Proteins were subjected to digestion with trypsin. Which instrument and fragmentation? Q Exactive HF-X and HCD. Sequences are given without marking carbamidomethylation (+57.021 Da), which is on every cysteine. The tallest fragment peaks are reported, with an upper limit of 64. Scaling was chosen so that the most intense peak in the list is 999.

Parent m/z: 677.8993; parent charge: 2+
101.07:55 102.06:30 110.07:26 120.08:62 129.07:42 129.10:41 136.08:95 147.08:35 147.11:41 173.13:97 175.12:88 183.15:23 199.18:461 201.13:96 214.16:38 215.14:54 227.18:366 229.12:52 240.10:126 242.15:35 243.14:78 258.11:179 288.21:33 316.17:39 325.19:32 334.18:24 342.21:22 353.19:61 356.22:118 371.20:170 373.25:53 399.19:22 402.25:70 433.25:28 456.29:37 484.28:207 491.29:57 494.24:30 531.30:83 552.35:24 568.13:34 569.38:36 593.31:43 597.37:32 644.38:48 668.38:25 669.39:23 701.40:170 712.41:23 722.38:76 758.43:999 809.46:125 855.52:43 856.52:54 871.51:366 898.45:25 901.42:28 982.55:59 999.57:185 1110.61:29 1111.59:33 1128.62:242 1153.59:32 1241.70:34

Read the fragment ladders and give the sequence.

Taking the precursor at m/z 677.8993 with its charge of 2+, we get a neutral mass of 1353.784 Da.

The y series is read from the C-terminus and starts from water plus a proton (19.018):
y1 175.12: +156.10 = R
y2 288.21: +113.09 = L/I
y3 402.25: +114.04 = N
y4 531.30: +129.05 = E
y5 644.38: +113.08 = L/I
y6 701.40: +57.02 = G
y7 758.43: +57.03 = G
y8 871.51: +113.08 = L/I
y9 999.57: +128.06 = Q
y10 1128.62: +129.05 = E
y11 1241.70: +113.08 = L/I
Last y -> MH+ (whole peptide): 113.09 = L/I

b fragments, read from the N-terminus, starting with one proton (1.007):
b2 227.18: +226.17 = tentatively L/I + L/I
b3 356.22: +129.04 = E
b4 484.28: +128.06 = Q
b5 597.37: +113.09 = L/I

The assignment is ILEQIGGLENIR, and calculation gives its mass as 1353.762 Da. Note that the steps do not separate L from I.

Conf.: 99%
Peaks accounted for: 101.07 imm. Q, 102.06 imm. E, 175.12 y1, 199.18 a2, 214.16 int. QI-CO, 215.14 int. LE-CO, 227.18 b2, 240.10 int. EQ-H2O, 242.15 int. QI, 243.14 int. LE, 258.11 int. EQ, 288.21 y2, 353.19 int. LEQ-H2O, 356.22 b3, 371.20 int. LEQ, 402.25 y3, 456.29 a4, 484.28 b4, 491.29 y9-H2O^2, 531.30 y4, 569.38 a5, 597.37 b5, 644.38 y5, 701.40 y6, 758.43 y7, 871.51 y8, 982.55 y9-NH3, 999.57 y9, 1110.61 y10-H2O, 1111.59 y10-NH3, 1128.62 y10, 1241.70 y11